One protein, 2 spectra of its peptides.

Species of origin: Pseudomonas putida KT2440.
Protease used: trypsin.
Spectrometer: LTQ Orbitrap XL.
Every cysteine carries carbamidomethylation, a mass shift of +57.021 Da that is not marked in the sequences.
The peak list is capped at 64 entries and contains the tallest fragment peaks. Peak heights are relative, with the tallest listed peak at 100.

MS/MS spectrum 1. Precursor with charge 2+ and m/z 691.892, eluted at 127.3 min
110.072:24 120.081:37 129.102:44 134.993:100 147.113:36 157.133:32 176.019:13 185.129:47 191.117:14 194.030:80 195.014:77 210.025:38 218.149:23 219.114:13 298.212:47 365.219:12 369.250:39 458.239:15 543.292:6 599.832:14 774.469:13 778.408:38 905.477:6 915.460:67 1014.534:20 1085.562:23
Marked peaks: y1 +K 147.113 | y2 +A 218.149 | y3 +F 365.219 | y7 778.408 | y8 +H 915.460 | y8^2 458.239 | y9 +V 1014.534 | y10 +A 1085.562 | y10^2 543.292 | y11^2 +I 599.832 | b2 +AL 185.129 | b3 +I 298.212 | b4 +A 369.250 | b9 905.477 | y1-H2O 129.102 | a2 157.133 | int(FA-CO) 191.117 | int(FA) 219.114 | imm(H) 110.072 | imm(F) 120.081
Possible sequences: {"ALIAVHGNEIFAK": "very strong"}

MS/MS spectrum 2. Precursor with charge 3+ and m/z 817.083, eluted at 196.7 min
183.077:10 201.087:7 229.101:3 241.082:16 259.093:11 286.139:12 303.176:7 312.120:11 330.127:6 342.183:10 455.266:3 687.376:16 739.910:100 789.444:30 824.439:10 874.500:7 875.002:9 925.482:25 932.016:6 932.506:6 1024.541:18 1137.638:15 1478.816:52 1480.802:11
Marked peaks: y2 +QR 303.176 | y6 687.376 | y7 +H 824.439 | y8 +T 925.482 | y9 +V 1024.541 | y10 +L 1137.638 | y13 +PMI 1478.816 | y13^2 739.910 | y14^2 +V 789.444 | y16^2 +GL 874.500 | y17^2 +D 932.016 | b2 +EA 201.087 | b3 +E 330.127 | b2-H2O 183.077 | b3-H2O 312.120 | int(PM) 229.101 | int(EE-H2O) 241.082 | int(EE) 259.093 | int(DGL) 286.139 | int(PMI) 342.183 | int(PMIL) 455.266 | y16^2 iso1 875.002
Possible sequences: {"EAEEQDGLVPMILVTHGVVEQR": "very strong"}

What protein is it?
Homoserine dehydrogenase (hom, Q88MU8).

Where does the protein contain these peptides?
ALIAVHGNEIFAK (104-116), EAEEQDGLVPMILVTHGVVEQR (386-407).

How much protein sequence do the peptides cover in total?
Coverage = 35/434 residues = 8%.